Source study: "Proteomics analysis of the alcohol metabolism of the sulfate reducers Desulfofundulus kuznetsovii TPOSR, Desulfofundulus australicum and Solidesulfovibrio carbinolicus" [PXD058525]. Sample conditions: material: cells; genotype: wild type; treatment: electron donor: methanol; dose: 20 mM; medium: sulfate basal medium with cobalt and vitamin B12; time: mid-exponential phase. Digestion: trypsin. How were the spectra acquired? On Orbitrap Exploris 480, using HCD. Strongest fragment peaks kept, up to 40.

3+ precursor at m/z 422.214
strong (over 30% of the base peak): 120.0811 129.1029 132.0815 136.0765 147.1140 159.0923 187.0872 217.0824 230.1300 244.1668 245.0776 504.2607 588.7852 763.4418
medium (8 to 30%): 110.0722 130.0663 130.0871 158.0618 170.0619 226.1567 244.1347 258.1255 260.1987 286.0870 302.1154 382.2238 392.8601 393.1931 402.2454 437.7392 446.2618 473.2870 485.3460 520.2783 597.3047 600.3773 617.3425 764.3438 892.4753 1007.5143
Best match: AWDEYDKLPK, 99%
Theoretical neutral mass: 1263.6136 Da
Backbone bonds with an ion: 8 of 9
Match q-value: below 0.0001
Precursor neutral mass: 1263.620 Da
Stretches of unproven order: K7-L8
Peaks accounted for: y(1) = 147.1140 | y(2) = 244.1668 | y(4) = 485.3460 | y(5) = 600.3773 | y(6) = 763.4418 | y(6) 2+ = 382.2238 | y(7) = 892.4753 | y(8) = 1007.5143 | y(8) 2+ = 504.2607 | y(9) 2+ = 597.3047 | b(2) = 258.1255 | y(1)-H2O = 129.1029 | y(1)-NH3 = 130.0871 | y(2)-H2O = 226.1567 | y(7)-H2O 2+ = 437.7392 | y(9)-NH3 2+ = 588.7852 | a(2) = 230.1300 | internal-DE-CO = 217.0824 | internal-DE = 245.0776 | internal-WD = 302.1154 | internal-YDKL = 520.2783 | imm(Y) = 136.0765 | imm(W) = 159.0923